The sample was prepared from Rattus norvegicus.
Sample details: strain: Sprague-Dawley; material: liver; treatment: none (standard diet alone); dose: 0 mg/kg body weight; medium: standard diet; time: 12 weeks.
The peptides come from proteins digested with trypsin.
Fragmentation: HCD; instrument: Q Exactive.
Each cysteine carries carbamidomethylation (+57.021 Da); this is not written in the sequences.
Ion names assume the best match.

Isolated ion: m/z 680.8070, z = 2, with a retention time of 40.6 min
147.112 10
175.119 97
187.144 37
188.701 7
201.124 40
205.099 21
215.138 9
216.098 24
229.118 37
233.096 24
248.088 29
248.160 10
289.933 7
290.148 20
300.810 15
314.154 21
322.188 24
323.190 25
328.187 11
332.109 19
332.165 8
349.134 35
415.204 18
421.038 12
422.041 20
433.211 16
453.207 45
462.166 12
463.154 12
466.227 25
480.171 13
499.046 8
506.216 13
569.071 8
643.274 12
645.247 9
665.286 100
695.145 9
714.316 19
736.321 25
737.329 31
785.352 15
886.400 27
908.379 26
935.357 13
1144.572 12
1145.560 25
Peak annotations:
| m/z | ion |
|---|---|
| 175.12 | y1 +R |
| 506.22 | y4 +CNG |
| 643.27 | y5 +H |
| 714.32 | y6 +A |
| 785.35 | y7 +A |
| 886.40 | y8 +T |
| 229.12 | b2 +DI |
| 328.19 | b3 +V |
| 201.12 | a2 |
Sequence: DIVM(+15.99)TAAHCNGR - 99%
Modifications: oxidation on M4; Formula: C53H89N19O19S2; Calculated monoisotopic mass: 1359.6024 Da; Precursor error: -2.1 ppm; Precursor neutral mass: 1359.599 Da